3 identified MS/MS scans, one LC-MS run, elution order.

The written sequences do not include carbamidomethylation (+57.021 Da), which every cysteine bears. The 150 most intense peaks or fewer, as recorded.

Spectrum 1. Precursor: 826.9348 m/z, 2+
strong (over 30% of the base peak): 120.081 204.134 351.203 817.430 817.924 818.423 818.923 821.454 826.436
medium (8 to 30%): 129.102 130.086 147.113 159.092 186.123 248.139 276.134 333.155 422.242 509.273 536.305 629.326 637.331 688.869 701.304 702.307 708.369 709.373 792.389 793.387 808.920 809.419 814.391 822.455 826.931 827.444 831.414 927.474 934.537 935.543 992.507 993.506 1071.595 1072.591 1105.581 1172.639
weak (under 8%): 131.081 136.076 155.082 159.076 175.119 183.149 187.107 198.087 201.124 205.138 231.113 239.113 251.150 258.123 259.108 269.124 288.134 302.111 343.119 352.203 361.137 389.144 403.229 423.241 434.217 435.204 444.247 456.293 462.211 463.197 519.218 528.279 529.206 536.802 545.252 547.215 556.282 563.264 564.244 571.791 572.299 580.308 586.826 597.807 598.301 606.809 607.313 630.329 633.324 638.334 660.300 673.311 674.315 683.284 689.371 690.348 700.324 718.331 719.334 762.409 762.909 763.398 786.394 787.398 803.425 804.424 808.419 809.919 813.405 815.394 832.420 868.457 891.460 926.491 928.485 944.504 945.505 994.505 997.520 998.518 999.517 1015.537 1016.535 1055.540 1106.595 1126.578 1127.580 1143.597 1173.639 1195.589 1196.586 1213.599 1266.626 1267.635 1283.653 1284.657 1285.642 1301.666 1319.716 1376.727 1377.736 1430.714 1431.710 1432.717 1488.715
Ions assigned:
817.924: p-NH3^2+
818.423: p-NH3^2+ isotope
204.134: y2
817.430: p-H2O^2+
826.436: p^2+
351.203: y3
120.081: imm(F)
821.454: y9
818.923: p-NH3^2+ 2nd isotope
826.931: p^2+ isotope
708.369: y8
129.102: y1-H2O
934.537: y10
637.331: y7
701.304: b6-NH3
147.113: y1
814.391: b7-NH3
1071.595: y11
248.139: a2
822.455: y9 isotope
927.474: b8-NH3
509.273: y5
186.123: y2-H2O
130.086: y1-NH3
276.134: b2
688.869: y14^2+
1172.639: y12
536.305: y11^2+
1072.591: y11 isotope
422.242: y4
702.307: b6-NH3 isotope
709.373: y8 isotope
333.155: b3
831.414: b7
935.543: y10 isotope
998.518: b9-NH3
1173.639: y12 isotope
1376.727: y14
352.203: y3 isotope
718.331: b6
689.371: y14^2+ isotope
700.324: b6-H2O
762.909: y15^2+ isotope
606.809: b12-H2O^2+
762.409: y15^2+
1126.578: b11-NH3
813.405: b7-H2O
1377.736: y14 isotope
928.485: b8-NH3 isotope
815.394: b7-NH3 isotope
1431.710: b14-NH3
1284.657: b13-H2O isotope
159.076: internal AS
564.244: b5-NH3
536.802: y11^2+ isotope
607.313: b12-H2O^2+ isotope
944.504: b8
1301.666: b13
638.334: y7 isotope
239.113: internal TH
926.491: b8-H2O
462.211: b4-H2O
803.425: a7
1283.653: b13-H2O
131.081: internal AS-CO
999.517: b9-NH3 isotope
1055.540: b10-NH3
259.108: b2-NH3
1143.597: b11
258.123: b2-H2O
1213.599: b12-NH3
804.424: a7 isotope
719.334: b6 isotope
586.826: y12^2+
1127.580: b11-NH3 isotope
832.420: b7 isotope
187.107: y2-NH3
1432.717: b14-NH3 isotope
572.299: b11^2+
1015.537: b9
580.308: y6
205.138: y2 isotope
251.150: internal HI
1016.535: b9 isotope
997.520: b9-H2O
563.264: b5-H2O
1430.714: b14-H2O
1319.716: y13
945.505: b8 isotope
463.197: b4-NH3
423.241: y4 isotope
1488.715: b15-NH3
Assignment: QFGFTHIIAGASAFGK picked at isotope +1 (confident, 99%)
Modifications: none | Source protein: Electron transfer flavoprotein subunit alpha (PSYICH_LOCUS4205, A0A9P0CMN7) | Residues whose order the peaks leave open: none

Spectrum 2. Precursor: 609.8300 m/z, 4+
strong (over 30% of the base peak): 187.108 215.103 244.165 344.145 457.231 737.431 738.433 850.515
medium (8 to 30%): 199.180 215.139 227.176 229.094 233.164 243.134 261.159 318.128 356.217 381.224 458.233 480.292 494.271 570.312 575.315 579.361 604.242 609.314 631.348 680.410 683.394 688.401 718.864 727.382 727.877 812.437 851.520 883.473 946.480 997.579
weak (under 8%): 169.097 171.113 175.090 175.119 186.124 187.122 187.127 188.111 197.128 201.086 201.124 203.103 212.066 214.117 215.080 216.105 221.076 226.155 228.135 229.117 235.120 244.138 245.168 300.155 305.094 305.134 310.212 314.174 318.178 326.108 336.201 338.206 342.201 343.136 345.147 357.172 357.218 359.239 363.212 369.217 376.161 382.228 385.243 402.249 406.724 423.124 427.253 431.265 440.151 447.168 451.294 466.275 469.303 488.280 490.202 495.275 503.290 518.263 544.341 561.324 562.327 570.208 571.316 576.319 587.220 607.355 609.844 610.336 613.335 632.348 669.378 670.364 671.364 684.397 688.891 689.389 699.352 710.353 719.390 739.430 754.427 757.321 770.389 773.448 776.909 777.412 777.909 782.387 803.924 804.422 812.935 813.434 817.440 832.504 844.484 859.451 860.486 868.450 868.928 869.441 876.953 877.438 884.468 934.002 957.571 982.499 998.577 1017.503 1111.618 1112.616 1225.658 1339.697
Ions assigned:
187.108: a2
737.431: y7
344.145: b3
457.231: b4
215.103: b2
850.515: y8
244.165: y2
738.433: y7 isotope
243.134: internal EI
570.312: b5
215.139: internal EI-CO
812.437: b7
381.224: y3
727.382: y13^2+
356.217: internal EII
229.094: internal NN
851.520: y8 isotope
199.180: internal II-CO
997.579: y9
579.361: y5
227.176: internal II
727.877: y13^2+ isotope
683.394: b6
261.159: internal FI
680.410: y6
233.164: internal FI-CO
480.292: y4
883.473: b8
458.233: b4 isotope
718.864: y13-NH3^2+
345.147: b3 isotope
1111.618: y10
571.316: b5 isotope
613.335: y11^2+
188.111: a2 isotope
876.953: y16^2+
338.206: internal EII-H2O
369.217: y7^2+
427.253: internal ILEA
739.430: y7 2nd isotope
813.434: b7 isotope
998.577: y9 isotope
868.450: y16-NH3^2+
342.201: internal VEI
776.909: y14^2+
318.178: internal FIG
670.364: y12^2+
186.124: internal VN-CO
226.155: y2-H2O
777.412: y14^2+ isotope
343.136: internal NNN
1225.658: y11
245.168: y2 isotope
214.117: internal VN
832.504: y8-H2O
1112.616: y10 isotope
201.124: internal TV
244.138: internal EI isotope
363.212: y3-H2O
300.155: internal EAV
216.105: b2 isotope
171.113: internal AV
562.327: y5-NH3
376.161: internal NNF
684.397: b6 isotope
357.218: internal EII isotope
804.422: y15-NH3^2+ isotope
235.120: internal HP
229.117: internal VE
469.303: internal EIIL
336.201: internal VVH
1339.697: y12
490.202: internal NNNF
777.909: y14^2+ 2nd isotope
803.924: y15-NH3^2+
382.228: y3 isotope
201.086: internal EA
Assignment: DVEIILEAVNNNNFIGTVVHPK picked at isotope +1 (confident, 99%)
Modifications: none | Source protein: Staphylococcal nuclease domain-containing protein 1 (PSYICH_LOCUS7864, A0A9P0CYG5) | Residues whose order the peaks leave open: D1-V2, P21-K22

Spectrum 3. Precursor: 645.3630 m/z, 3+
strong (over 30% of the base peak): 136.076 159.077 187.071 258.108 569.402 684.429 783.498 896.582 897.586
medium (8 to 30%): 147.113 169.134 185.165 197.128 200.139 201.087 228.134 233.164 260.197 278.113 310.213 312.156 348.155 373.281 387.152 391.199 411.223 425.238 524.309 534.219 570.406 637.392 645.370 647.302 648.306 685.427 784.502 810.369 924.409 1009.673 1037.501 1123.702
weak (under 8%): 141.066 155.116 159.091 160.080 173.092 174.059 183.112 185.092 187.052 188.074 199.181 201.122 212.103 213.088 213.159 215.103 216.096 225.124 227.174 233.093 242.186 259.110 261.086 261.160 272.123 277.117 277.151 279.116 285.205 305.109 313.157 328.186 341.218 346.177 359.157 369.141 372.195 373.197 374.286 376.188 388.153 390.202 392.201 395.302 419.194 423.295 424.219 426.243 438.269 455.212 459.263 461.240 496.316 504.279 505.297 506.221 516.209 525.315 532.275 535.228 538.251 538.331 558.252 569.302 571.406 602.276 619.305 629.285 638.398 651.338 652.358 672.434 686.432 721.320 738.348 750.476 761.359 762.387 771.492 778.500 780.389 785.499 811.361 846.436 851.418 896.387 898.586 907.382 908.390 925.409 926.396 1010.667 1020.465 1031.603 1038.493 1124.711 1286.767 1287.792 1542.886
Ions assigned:
569.402: y5
783.498: y7
896.582: y8
187.071: b2
159.077: a2
684.429: y6
136.076: imm(Y)
897.586: y8 isotope
258.108: b3
570.406: y5 isotope
784.502: y7 isotope
647.302: b6
278.113: internal YN
310.213: internal PVI
387.152: b4
534.219: b5
373.281: y3
391.199: internal LYN
312.156: internal VDP
201.087: internal AE
197.128: internal PV
185.165: internal LV-CO
260.197: y2
348.155: internal AEF
425.238: internal LVDP
924.409: b8
810.369: b7
1009.673: y9
1037.501: b9
685.427: y6 isotope
411.223: internal VDPV
169.134: internal PV-CO
200.139: internal NI-CO
147.113: y1
228.134: internal NI
1123.702: y10
233.164: internal FL-CO
648.306: b6 isotope
213.088: internal DP
261.160: internal FL
898.586: y8 2nd isotope
423.295: internal PVIL
925.409: b8 isotope
504.279: internal LYNI
907.382: b8-NH3
1124.711: y10 isotope
341.218: internal NIL
277.117: internal EF
227.174: internal IL
199.181: internal IL-CO
785.499: y7 2nd isotope
1286.767: y11
461.240: internal AEFL
390.202: internal EFL
571.406: y5 2nd isotope
213.159: internal LV
272.123: internal AAE
506.221: a5
372.195: internal EFL-H2O
619.305: a6
188.074: b2 isotope
419.194: internal AAEF
313.157: internal VDP isotope
369.141: b4-H2O
242.186: y2-H2O
173.092: internal AE-CO
426.243: internal LVDP isotope
392.201: internal LYN isotope
374.286: y3 isotope
328.186: internal LVD
388.153: b4 isotope
160.080: a2 isotope
908.390: b8-NH3 isotope
516.209: b5-H2O
215.103: internal VD
686.432: y6 2nd isotope
1020.465: b9-NH3
279.116: internal YN isotope
185.092: internal DP-CO
285.205: y5^2+
359.157: a4
373.197: internal EFL-H2O isotope
259.110: internal EF-H2O
Assignment: DAAEFLYNILVDPVILK picked at isotope +1 (confident, 99%)
Modifications: none | Source protein: Signal recognition particle receptor subunit beta (PSYICH_LOCUS11874, A0A9P0GEG0) | Residues whose order the peaks leave open: D1-A2, P13-V14

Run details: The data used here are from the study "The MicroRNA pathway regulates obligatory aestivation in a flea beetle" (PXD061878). Source species: Psylliodes chrysocephalus. The digestion used trypsin. MS instrument: Q Exactive | fragmentation: HCD.